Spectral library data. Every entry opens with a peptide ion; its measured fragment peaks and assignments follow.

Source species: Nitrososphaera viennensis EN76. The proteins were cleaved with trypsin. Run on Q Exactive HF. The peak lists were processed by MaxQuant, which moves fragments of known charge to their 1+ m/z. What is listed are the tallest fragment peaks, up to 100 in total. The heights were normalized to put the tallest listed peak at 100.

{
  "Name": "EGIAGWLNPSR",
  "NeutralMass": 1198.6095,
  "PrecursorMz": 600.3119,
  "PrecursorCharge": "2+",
  "MZ": [84.0812,86.0114,86.0969,102.0552,120.0810,121.9060,129.1023,130.0864,132.1022,135.5255,136.0759,143.1181,146.0597,147.1129,151.1543,157.1334,158.9640,159.0768,159.0918,169.0608,173.1285,174.0551,174.0663,175.1189,175.1438,177.3977,184.0208,185.0927,185.1279,187.0712,196.2660,197.1287,201.1234,220.4329,224.8376,228.0979,238.5248,244.1079,249.1603,254.1490,262.1519,272.1602,276.1920,282.1451,295.1042,300.1553,301.6497,315.1458,328.9145,342.1761,351.2756,353.1818,357.2497,358.2081,359.2040,366.1413,373.2096,384.1336,390.2344,410.2027,447.2567,456.2229,468.8396,473.2456,576.7498,577.2812,586.3304,596.2855,637.3281,676.3463,694.3496,713.3997,720.3672,754.4452,763.3704,772.4083,781.3832,792.2644,812.4711,829.4304,877.3561,878.0433,900.4673,905.3419],
  "intensity": [5,2,100,3,14,2,6,3,3,2,8,3,3,7,2,2,22,2,11,6,7,4,2,10,6,2,2,2,5,24,2,3,5,2,2,3,2,3,2,11,2,5,8,11,4,15,3,3,4,5,2,7,2,3,20,3,2,2,4,12,17,2,3,21,3,4,27,3,2,2,7,3,3,9,14,21,20,5,3,69,2,2,52,4],
  "ann": ["","","L/I immonium","a1","","","","","","","","","","","","internal IA-28","","a2","W immonium","b2-18","","","","y1","","","","internal PS","internal IA","b2","","","","","","","","internal GW","","","y2","a3","","b3-18","","b3","","internal AGW","","y3-17","","b4-18","","","y3","","","","","b5-18","","y4-17","","y4","","","y5","b6-18","","","","","","","","y6","","","","y7","","","y8",""]
}
Certainty: 0.99

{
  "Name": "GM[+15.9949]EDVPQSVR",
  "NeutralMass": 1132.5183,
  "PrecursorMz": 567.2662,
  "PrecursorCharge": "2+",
  "MZ": [84.0812,86.0969,87.0558,102.0552,110.0716,112.0873,113.0712,117.1025,117.2857,124.0394,129.1023,136.0757,141.0659,145.0972,147.1130,158.9641,173.0921,175.1191,188.0376,205.0641,211.1082,226.1189,228.1341,244.1652,245.0770,259.1111,270.1073,277.0851,298.1407,313.1499,326.1346,334.1065,350.0996,361.2185,367.1259,383.1562,385.1352,392.1114,394.2118,412.2191,419.1599,421.1749,431.1223,438.1947,449.1334,457.2137,484.2036,487.1530,489.2762,498.2104,506.7565,513.2151,520.2076,531.2115,536.2406,546.2164,586.3302,609.3422,617.3320,685.3992,723.3400,756.4146,800.4261,843.4474,864.4135,884.4919,907.4404,911.4594,929.4681,951.3138,995.3413,1017.4926,1045.4338,1069.5287,1166.0084],
  "intensity": [2,4,1,1,1,1,4,2,1,30,6,2,7,2,3,13,1,8,20,19,2,3,2,2,2,2,5,3,2,1,1,5,1,4,1,3,4,2,1,1,1,2,3,1,9,1,4,5,2,2,2,3,3,3,2,3,100,1,1,23,1,1,17,7,1,2,3,2,38,3,1,3,6,13,1],
  "ann": ["","","","E immonium","","R-17 immonium","","","","","","","b2-64","","","","","y1","","b2","","internal PQ","","","internal ED","","b3-64","internal M[+15.9949]E","","internal PQS","","b3","","y3","","","b4-64","internal M[+15.9949]ED","","internal VPQS","","","b4-18","","b4","","b5-64","","y4","","","","","","","","y5","","","y6","","","y7","","","","","y8-18","y8","","","","","",""]
}
Certainty: 0.99

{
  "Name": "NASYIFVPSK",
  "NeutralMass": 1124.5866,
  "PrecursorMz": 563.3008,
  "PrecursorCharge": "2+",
  "MZ": [84.0449,84.0812,86.0939,86.0969,87.0557,88.0397,89.0714,91.0577,98.0241,99.0556,101.0712,110.0716,113.0712,115.0504,120.0808,129.0659,129.1023,130.0865,136.0757,141.0658,147.1127,149.0449,158.0924,158.9641,158.9710,159.0764,161.0185,167.0553,169.0608,171.1129,173.1283,175.1188,183.0761,185.0922,186.0873,199.1801,200.1029,201.1234,203.1032,209.8912,223.1079,227.1752,233.1651,234.1451,238.0821,239.0658,240.0981,249.1595,251.1029,255.1087,256.0927,261.1601,273.1186,274.1870,277.1537,304.1295,312.1177,313.1862,329.1451,331.1973,332.1237,332.9642,346.1748,356.1179,359.0287,364.1856,418.1711,418.9951,424.2229,426.9511,428.2125,430.2657,451.1942,475.0025,482.2583,488.2823,493.0137,493.2437,498.7720,500.2821,511.2535,541.7380,554.7561,577.3341,599.3847,601.3671,610.3216,628.3668,690.4178,700.4345,787.3338,799.5042,853.4820,899.5263,910.5347,928.5466,940.5143,1021.5338,1037.4305,1124.5793],
  "intensity": [4,4,2,41,8,16,8,5,2,2,4,2,4,3,6,2,7,3,11,16,12,2,54,15,2,2,3,9,5,2,2,7,9,3,41,5,17,3,2,5,6,5,6,8,3,2,2,4,4,19,4,5,6,18,6,2,2,7,8,100,2,2,2,2,3,13,6,3,10,2,2,15,2,9,3,3,2,3,2,2,9,2,2,19,2,8,2,6,17,18,3,9,14,7,2,22,19,8,5,12],
  "ann": ["","K-17 immonium","","L/I immonium","a1","","","","","","","","","","F immonium","","y1-18","y1-17","Y immonium","internal AS-18","y1","","a2","","","internal AS","","","b2-17","","","","","internal PS","b2","","","","","","internal SY-28","","internal IF-28","y2","","","","internal YI-28","internal SY","b3-18","b3-17","internal IF","b3","","internal YI","","","y3-18","","y3","","","internal SYI-18","","","internal SYI","b4-18","","internal YIF","","","y4","","","","","","","","","internal SYIF","","","y5","","","","","y6","","","","y7","","","","y8","","",""]
}
Certainty: 0.99

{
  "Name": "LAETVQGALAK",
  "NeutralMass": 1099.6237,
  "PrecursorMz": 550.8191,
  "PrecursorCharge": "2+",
  "MZ": [84.0448,84.0813,86.0969,101.0713,102.0553,110.0716,120.0812,129.0659,129.1024,130.0864,131.1179,136.0758,147.1128,155.0815,156.0658,157.1336,158.9640,171.1126,173.0923,173.1286,175.1077,175.1190,185.0918,185.1286,185.1649,195.0769,199.1806,200.1396,201.0869,201.1235,203.1027,209.1399,210.3416,210.3535,213.0870,218.1501,227.1760,228.1344,231.0977,242.1496,244.1654,257.1246,284.1244,294.1453,302.1349,312.1555,313.1873,314.1701,329.1815,331.2338,338.1829,343.7139,353.1813,370.2077,383.1909,397.2082,402.2718,407.7095,414.7039,415.2183,439.2286,441.2455,450.2318,457.2396,458.2305,459.2922,479.2305,484.7086,487.3332,496.2754,497.2340,561.2851,568.2756,569.3401,570.3244,583.2717,586.2824,587.3505,681.3603,686.4197,699.3669,701.4290,711.3245,761.4089,784.3920,787.4674,794.3668,844.4225,857.4333,858.3657,865.4426,875.4456,888.4476,897.4077,898.4984,916.5088,969.5357,987.5463,1099.5383,1101.5698],
  "intensity": [3,6,100,3,8,3,2,2,9,5,3,2,11,1,2,53,3,1,3,4,2,3,2,49,2,2,7,2,7,3,2,3,2,2,6,9,3,2,3,4,4,3,3,3,4,3,3,9,2,8,2,3,3,2,4,5,3,2,3,3,2,2,2,2,2,29,2,2,2,2,2,1,4,3,16,1,2,28,1,23,2,2,1,1,4,38,2,13,2,3,4,6,3,4,10,42,7,25,19,3],
  "ann": ["E-18 immonium","K-17 immonium","L/I immonium","Q immonium","E immonium","","","internal GA","y1-18","y1-17","","","y1","","","a2","","","internal AE-28","","","","","b2","","","","y2-18","internal AE","y2-17","internal ET-28","","","","internal ET-18","y2","","internal VQ","internal ET","internal GAL","","internal QGA","internal AET-18","","internal AET","","internal GALA","b3","internal TVQ","y3","","y7^2","","internal QGAL","","b4-18","y4","","","b4","","","","","","y5","","","","b5-18","","","","","y6-17","","","y6","b7-18","y7","b7","","","","","y8","","","","","","","","","y9-18","y9","y10-18","y10","",""]
}
Certainty: 0.99

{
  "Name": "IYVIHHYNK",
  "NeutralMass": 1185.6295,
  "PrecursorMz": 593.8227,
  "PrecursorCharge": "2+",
  "MZ": [84.0812,86.0969,91.0578,101.1076,110.0715,120.0809,129.1023,130.0864,136.0757,147.1127,149.0448,167.0553,183.1492,185.1650,187.0710,203.1175,209.9199,209.9322,211.1439,214.0862,221.0843,225.0429,226.1183,228.1706,231.1125,235.1439,239.0948,240.0952,244.1288,248.1601,249.1596,261.1557,275.1247,277.1545,285.0087,295.1109,299.0607,301.1288,303.0190,344.9757,350.2178,351.2016,355.0684,373.0807,374.0802,376.2227,388.2088,400.9827,415.0357,416.0358,418.9932,420.1773,424.2185,433.1825,438.1867,438.2249,459.2816,466.1830,466.2282,487.2763,530.3394,543.2665,544.2540,551.2700,561.2774,613.3788,622.3447,626.3668,650.3404,665.3134,677.3752,680.3258,681.3104,698.3361,705.3377,728.4021,742.4098,763.4250,776.3769,792.4026,794.3951,811.4207,813.4069,829.4498,847.4119,892.4741,893.4522,910.4877,927.4408,960.4960,976.4882,1040.5238,1056.5280,1059.5593,1073.5519,1105.5413,1123.5559,1167.6180,1186.6407,1187.5486],
  "intensity": [16,31,16,3,5,6,25,4,22,7,2,7,2,2,1,2,1,1,1,12,4,1,2,2,1,4,16,6,1,2,32,5,6,31,32,4,22,4,6,4,3,2,100,5,5,7,3,2,2,2,9,2,5,1,1,2,2,1,2,4,2,2,2,1,14,1,2,2,5,1,2,2,2,20,2,2,3,2,4,3,2,18,3,9,7,1,12,29,2,14,3,1,3,9,18,3,13,1,14,8],
  "ann": ["K-17 immonium","L/I immonium","","K immonium","H immonium","","y1-18","y1-17","Y immonium","y1","","","","","","","","","","","","","","","","","","","y2-17","","a2","y2","","b2","","","","","","","internal VIH","","","","","b3","internal IHH","","","","","","y3","","internal HHY","","","","","internal VIHH","","y4-18","y4-17","internal IHHY","y4","","","b5","","","","","y5-17","y5","","","","b6","","","y6-17","y6","","","","","","y7","","","","b8","y8-17","","y8","","","","prec",""]
}
Certainty: 0.99